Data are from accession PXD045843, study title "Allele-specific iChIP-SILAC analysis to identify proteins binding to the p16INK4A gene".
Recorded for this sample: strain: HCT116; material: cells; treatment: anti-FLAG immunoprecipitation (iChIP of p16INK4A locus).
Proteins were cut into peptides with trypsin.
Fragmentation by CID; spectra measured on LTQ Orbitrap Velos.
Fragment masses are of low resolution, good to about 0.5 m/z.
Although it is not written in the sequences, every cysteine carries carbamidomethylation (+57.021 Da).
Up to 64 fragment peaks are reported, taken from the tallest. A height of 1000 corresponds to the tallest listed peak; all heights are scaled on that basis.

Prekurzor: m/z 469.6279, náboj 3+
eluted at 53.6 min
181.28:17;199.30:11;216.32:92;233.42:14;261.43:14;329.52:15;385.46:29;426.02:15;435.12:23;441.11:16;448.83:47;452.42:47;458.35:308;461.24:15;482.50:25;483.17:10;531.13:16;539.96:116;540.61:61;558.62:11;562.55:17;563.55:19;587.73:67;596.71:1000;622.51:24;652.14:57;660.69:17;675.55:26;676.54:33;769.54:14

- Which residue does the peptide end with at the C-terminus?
  Lysine (K).

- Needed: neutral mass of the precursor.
  (m/z − 1.00728) × 3 = 1405.862 Da.

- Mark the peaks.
  - y8^2+, 482.50
- y9^2+, 539.96
- y10^2+, 596.71
- b2, 216.32

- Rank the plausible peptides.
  {"SQLDIIIHSLK(+6)K(+6)": "95%"}